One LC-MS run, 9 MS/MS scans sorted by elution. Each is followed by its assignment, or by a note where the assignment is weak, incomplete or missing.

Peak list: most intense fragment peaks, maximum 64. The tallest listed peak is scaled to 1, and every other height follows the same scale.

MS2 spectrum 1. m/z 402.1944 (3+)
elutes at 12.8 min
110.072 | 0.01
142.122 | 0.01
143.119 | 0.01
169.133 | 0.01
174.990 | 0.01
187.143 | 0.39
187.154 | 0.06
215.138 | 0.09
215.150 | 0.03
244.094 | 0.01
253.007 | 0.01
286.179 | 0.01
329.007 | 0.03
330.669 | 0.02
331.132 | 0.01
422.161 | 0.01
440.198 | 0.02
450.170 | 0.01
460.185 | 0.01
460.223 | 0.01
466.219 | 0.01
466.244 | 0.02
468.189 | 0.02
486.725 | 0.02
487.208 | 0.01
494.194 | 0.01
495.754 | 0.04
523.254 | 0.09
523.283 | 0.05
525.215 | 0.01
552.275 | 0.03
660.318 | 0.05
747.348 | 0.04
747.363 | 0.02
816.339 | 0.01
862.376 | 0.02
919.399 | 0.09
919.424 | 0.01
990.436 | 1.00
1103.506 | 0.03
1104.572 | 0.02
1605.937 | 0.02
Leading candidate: TIAGDSHGGAYR
Match confidence: 99%
Calculated monoisotopic mass: 1203.5632 Da | Mass error: -1.6 ppm
Ion assignments: y(4)+ 466.244, y(5)+ +G 523.254, y(6)+ +H 660.318, y(6)++ 330.669, y(7)+ +S 747.348, y(8)+ +D 862.376, y(9)+ +G 919.399, y(10)+ +A 990.436, y(11)+ +I 1103.506, y(11)++ 552.275, b(2)+ +TI 215.138, b(3)+ +A 286.179, y(10)-H2O++ 486.725, y(10)-NH3++ 487.208, a(2)+ 187.143, AGD internal 244.094, imm(H) 110.072

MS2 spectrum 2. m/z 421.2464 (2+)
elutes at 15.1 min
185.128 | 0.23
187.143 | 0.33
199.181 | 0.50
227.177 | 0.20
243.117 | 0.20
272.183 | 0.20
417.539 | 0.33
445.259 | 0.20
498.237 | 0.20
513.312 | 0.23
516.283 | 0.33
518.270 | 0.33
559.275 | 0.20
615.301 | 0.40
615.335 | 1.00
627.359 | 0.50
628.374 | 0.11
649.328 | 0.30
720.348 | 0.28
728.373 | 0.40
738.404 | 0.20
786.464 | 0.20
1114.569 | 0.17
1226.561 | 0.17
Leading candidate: not identified

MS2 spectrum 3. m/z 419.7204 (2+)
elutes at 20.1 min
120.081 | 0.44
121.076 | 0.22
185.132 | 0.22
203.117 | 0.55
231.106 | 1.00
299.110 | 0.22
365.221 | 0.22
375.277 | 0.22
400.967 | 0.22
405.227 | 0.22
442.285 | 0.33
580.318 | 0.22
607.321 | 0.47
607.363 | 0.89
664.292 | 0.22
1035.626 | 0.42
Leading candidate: unidentified

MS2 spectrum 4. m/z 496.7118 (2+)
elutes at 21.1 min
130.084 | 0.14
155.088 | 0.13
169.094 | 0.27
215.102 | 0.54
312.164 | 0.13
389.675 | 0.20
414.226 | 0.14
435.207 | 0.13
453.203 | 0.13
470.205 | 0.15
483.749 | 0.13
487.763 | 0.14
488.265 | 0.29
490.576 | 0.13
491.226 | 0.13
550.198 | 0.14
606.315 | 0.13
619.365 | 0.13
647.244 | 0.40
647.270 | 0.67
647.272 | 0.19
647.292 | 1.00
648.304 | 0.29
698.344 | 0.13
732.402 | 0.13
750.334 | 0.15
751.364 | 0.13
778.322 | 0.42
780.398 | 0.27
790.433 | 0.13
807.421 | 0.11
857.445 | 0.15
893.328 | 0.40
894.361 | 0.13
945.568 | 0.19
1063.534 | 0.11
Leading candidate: VDMPDEMR
Match confidence: 60%
Ion assignments: y(3)+ +EMR 435.207, y(5)+ +PD 647.272, y(6)+ +M 778.322, b(2)+ +VD 215.102

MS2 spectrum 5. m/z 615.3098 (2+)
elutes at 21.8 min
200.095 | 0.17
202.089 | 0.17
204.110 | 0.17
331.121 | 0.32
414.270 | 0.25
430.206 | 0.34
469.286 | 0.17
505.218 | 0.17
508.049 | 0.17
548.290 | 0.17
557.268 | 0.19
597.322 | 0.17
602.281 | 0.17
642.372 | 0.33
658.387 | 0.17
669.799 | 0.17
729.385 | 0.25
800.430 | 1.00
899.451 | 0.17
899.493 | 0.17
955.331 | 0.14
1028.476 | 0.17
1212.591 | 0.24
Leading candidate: SNEVASPMPIGK
Match confidence: 90%
Calculated monoisotopic mass: 1228.6122 Da | Mass error: -5.8 ppm
Ion assignments: y(4)+ 414.270, y(6)+ +PM 642.372, y(7)+ +S 729.385, y(8)+ +A 800.430, y(9)+ +V 899.493, b(3)+ +SNE 331.121

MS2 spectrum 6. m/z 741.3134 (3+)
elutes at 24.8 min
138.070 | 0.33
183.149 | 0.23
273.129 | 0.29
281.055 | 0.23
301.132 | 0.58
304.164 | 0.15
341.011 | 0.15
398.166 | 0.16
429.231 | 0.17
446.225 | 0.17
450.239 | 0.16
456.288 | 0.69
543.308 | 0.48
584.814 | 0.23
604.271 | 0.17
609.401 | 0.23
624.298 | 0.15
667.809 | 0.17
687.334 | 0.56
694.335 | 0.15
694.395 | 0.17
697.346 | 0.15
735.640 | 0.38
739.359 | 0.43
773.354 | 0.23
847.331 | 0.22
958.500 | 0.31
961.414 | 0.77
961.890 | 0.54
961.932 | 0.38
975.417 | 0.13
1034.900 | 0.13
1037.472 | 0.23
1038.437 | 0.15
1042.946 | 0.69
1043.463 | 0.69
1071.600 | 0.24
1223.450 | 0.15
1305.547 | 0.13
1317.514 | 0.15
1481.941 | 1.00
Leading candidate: HYNMMGDSEEEYYRIER
Match confidence: 90%
Calculated monoisotopic mass: 2220.9205 Da | Mass error: -0.9 ppm
Ion assignments: y(2)+ +ER 304.164, y(6)++ 450.239, y(12)++ 773.354, y(15)++ +NMM 961.414, y(16)++ +Y 1042.946, b(2)+ +HY 301.132, precursor-NH3+++ 735.640

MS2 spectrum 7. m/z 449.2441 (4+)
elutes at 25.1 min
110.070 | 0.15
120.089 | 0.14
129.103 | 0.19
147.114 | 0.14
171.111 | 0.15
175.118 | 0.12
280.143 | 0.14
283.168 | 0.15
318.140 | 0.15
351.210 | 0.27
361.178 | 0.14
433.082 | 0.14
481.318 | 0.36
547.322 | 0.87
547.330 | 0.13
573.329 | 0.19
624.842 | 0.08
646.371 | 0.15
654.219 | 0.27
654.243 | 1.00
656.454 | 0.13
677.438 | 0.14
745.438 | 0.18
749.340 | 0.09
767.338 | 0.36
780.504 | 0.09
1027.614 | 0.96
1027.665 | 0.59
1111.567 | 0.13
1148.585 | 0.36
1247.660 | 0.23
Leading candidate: AAHSGDDIPGKVVPVFGK
Match confidence: 90%
Calculated monoisotopic mass: 1792.9472 Da | Mass error: +0.1 ppm
Ion assignments: y(1)+ +K 147.114, y(3)+ +FG 351.210, y(5)+ +PV 547.322, y(10)+ 1027.614, b(3)+ +AAH 280.143, b(7)+ 654.243, b(8)+ +I 767.338, b(12)+ 1148.585, b(13)+ +V 1247.660, y(1)-H2O+ 129.103, b(8)-H2O+ 749.340, PGKVV internal 481.318, imm(H) 110.070

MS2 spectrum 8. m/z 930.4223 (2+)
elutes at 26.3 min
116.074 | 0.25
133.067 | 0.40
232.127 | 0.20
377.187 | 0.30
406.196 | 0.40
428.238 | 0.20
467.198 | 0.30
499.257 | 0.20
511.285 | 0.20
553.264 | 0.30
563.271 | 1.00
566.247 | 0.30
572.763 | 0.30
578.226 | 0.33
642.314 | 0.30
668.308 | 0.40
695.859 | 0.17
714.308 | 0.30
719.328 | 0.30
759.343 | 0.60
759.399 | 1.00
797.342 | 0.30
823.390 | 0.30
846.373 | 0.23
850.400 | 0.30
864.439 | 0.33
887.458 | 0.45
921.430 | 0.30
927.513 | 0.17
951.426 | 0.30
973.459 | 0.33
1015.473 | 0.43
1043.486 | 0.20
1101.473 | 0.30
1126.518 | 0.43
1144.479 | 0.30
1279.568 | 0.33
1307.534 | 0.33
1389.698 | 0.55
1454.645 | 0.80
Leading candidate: TM(ox)KADPVGAQEYFSSVN
Match confidence: 90%
Calculated monoisotopic mass: 1858.8407 Da | Mass error: -5.7 ppm
Ion assignments: y(2)+ +VN 232.127, y(4)+ +SS 406.196, y(5)+ +F 553.264, y(10)+ 1101.473, b(3)+ +TM(ox)K 377.187, b(10)+ 1015.473, b(11)++ +E 572.763, b(13)+ +YF 1454.645, y(12)-H2O+ 1279.568, b(11)-H2O+ 1126.518, b(13)-NH3++ 719.328, precursor-H2O++ 921.430

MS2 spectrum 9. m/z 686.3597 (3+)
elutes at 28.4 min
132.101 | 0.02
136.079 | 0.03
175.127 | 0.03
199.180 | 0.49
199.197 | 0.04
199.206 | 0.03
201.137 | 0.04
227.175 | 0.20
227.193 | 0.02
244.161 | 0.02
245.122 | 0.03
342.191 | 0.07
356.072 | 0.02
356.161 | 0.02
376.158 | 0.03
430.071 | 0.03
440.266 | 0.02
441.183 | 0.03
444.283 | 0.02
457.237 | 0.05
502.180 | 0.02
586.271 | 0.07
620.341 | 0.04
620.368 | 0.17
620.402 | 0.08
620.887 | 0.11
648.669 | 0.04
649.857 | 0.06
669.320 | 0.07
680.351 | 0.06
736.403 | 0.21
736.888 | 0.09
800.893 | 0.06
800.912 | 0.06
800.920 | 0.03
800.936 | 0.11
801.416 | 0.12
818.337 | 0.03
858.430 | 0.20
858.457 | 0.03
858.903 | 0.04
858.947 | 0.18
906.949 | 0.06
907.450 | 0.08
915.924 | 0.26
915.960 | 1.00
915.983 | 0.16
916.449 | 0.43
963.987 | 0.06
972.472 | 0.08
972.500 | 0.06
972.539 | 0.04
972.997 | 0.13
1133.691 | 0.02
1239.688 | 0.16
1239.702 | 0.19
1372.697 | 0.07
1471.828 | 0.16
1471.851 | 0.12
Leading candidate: LLDDETMPVSRPSIQSLR
Match confidence: 90%
Calculated monoisotopic mass: 2056.0623 Da | Mass error: -2.4 ppm
Ion assignments: y(11)+ 1239.702, y(11)++ 620.368, y(13)+ +TM 1471.828, y(13)++ 736.403, y(14)++ +E 800.920, y(15)++ +D 858.430, y(16)++ +D 915.960, y(17)++ +L 972.500, y(17)+++ 648.669, b(2)+ +LL 227.175, b(4)+ +DD 457.237, b(5)+ +E 586.271, y(16)-H2O++ 906.949, y(16)-NH3++ 907.450, y(17)-NH3++ 963.987, b(6)-H2O+ 669.320, a(2)+ 199.180, precursor-H2O+++ 680.351

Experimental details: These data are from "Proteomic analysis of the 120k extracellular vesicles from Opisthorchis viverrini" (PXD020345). Organism of origin: Opisthorchis viverrini. Vesicles from adult fluke culture medium purified by ultracentrifugation and an iodixanol gradient; trypsin shaving, sonication cargo release, Triton/SDS membrane solubilisation; in-gel digestion (5 slices); Eksigent nanoLC C18, TripleTOF 6600, positive mode, information-dependent acquisition. Cleaved with trypsin. The instrument was TripleTOF 6600.